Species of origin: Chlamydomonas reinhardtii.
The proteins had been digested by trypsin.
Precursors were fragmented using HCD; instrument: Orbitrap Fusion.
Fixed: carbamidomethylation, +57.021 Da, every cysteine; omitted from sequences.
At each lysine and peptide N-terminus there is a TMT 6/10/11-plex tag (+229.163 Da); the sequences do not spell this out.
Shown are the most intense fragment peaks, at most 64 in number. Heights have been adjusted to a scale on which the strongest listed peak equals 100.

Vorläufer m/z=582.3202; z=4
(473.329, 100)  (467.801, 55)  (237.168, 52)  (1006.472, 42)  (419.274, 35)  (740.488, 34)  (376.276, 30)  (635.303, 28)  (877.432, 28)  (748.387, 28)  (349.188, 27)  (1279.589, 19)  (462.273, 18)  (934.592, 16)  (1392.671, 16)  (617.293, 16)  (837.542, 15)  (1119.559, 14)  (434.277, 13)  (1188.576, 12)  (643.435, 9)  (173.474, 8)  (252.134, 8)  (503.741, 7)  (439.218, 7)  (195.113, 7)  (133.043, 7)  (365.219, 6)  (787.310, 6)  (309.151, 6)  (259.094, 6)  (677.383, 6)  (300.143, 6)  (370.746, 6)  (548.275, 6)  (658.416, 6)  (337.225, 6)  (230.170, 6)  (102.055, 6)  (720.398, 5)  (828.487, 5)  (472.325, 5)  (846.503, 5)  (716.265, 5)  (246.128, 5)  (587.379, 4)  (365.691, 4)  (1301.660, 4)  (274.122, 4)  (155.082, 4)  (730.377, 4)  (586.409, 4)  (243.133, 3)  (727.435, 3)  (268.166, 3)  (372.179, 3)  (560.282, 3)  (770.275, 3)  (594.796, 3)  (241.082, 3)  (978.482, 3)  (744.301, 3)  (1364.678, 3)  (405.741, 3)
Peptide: GCTSLEELCIPPPGLPK
Reliability: 99%
Competing matches: none found
Modified residues: only the fixed ones
Chemical formula: C97[13C]8H174N22[15N]2O30S2
Monoisotopic mass: 2325.2478 Da
Bonds covered: 14 of 16
Source protein: Pherophorin domain-containing protein (CHLRE_14g620702v5, A0A2K3CY13)
Protein positions: 152-168
Order taken from the database: G1-T3
Fragment assignments: 102.055 imm(E); 133.043 imm(C(cam)); 155.082 int PG; 195.113 int PP; 230.170 whole tag; 237.168 y2^2; 241.082 int EE-H2O; 243.133 int LE; 246.128 int LC-CO; 252.134 int PPG; 259.094 int EE; 268.166 int PGL; 274.122 int LC; 349.188 int PPPG; 365.219 int PPGL; 370.746 y5^2; 372.179 int LEE; 376.276 y1; 419.274 y6^2; 462.273 int PPPGL; 467.801 y7^2; 473.329 y2; 548.275 b3; 586.409 y3; 617.293 b4-H2O; 635.303 b4; 643.435 y4; 730.377 b5-H2O; 740.488 y5; 748.387 b5; 837.542 y6; 877.432 b6; 934.592 y7; 978.482 a7; 1006.472 b7; 1119.559 b8; 1279.589 b9; 1364.678 a10; 1392.671 b10